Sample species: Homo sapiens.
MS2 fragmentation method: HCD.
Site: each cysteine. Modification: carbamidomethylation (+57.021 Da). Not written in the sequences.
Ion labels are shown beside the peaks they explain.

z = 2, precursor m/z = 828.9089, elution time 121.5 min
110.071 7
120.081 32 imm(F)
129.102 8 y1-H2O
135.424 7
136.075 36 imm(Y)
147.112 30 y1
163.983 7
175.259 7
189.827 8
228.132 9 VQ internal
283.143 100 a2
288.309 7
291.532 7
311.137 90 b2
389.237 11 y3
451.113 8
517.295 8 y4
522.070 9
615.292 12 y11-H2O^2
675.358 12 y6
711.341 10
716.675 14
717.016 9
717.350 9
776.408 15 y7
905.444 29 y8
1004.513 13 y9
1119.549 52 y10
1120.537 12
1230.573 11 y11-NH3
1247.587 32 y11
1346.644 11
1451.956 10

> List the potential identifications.
FYVQDVETGTQLEK (0.99)

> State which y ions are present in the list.
y1, y3, y4, y6, y7, y8, y9, y10 and y11.

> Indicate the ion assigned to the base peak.
Peak at m/z 283.143, assigned a2: the first 2 residues (FY), charge 1+, minus CO.